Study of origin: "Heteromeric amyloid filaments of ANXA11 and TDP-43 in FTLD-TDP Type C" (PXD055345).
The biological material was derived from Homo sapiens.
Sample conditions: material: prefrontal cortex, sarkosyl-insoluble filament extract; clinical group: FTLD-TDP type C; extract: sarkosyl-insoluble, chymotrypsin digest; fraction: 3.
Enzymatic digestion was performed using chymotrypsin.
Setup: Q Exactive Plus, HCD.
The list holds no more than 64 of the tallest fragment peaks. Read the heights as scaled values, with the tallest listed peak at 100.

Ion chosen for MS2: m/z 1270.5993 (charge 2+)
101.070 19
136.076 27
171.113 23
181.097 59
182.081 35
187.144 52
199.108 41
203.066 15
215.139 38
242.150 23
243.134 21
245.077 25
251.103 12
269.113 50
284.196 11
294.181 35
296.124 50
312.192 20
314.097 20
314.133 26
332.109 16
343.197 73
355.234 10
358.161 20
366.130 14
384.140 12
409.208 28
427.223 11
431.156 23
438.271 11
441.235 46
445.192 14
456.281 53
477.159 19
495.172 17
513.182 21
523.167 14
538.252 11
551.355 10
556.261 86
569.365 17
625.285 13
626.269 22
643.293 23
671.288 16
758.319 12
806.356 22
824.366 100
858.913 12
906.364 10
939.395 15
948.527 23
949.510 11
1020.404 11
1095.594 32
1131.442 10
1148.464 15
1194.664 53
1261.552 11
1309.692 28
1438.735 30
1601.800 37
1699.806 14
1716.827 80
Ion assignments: 182.08 [y1], 269.11 [y2], 384.14 [y3], 513.18 [y4], 626.27 [y5], 824.37 [y7], 939.40 [y8], 215.14 [b2], 343.20 [b3], 456.28 [b4], 569.37 [b5], 948.53 [b8], 1095.59 [b9], 1194.66 [b10], 1309.69 [b11], 1438.74 [b12], 1601.80 [b13], 1716.83 [b14], 858.91 [b14^2], 251.10 [y2-H2O], 366.13 [y3-H2O], 495.17 [y4-H2O], 806.36 [y7-H2O], 438.27 [b4-H2O], 551.36 [b5-H2O], 1699.81 [b14-NH3], 187.14 [a2], 171.11 [int PT-CO], 181.10 [int PT-H2O], 199.11 [int PT], 203.07 [int DS], 242.15 [int IQ], 243.13 [int IE], 245.08 [int DE], 294.18 [int PTI-H2O], 296.12 [int DPT-H2O], 312.19 [int PTI], 314.10 [int EDS-H2O], 314.13 [int DPT], 332.11 [int EDS], 355.23 [int IQL], 358.16 [int IED], 441.24 [int PTIE], 445.19 [int IEDS], 523.17 [int DEYD], 556.26 [int PTIED], 643.29 [int PTIEDS], 101.07 [Imm-Q], 136.08 [Imm-Y]
Best hit: TIQLIQNHFVDEYDPTIEDSY
Estimated probability: 99%
Other possibilities: none found
Mods: none | Molecular formula: C114H166N26O40 | Calculated mass: 2539.1755 Da | Precursor error: +3.4 ppm | Matched intensity: 88% | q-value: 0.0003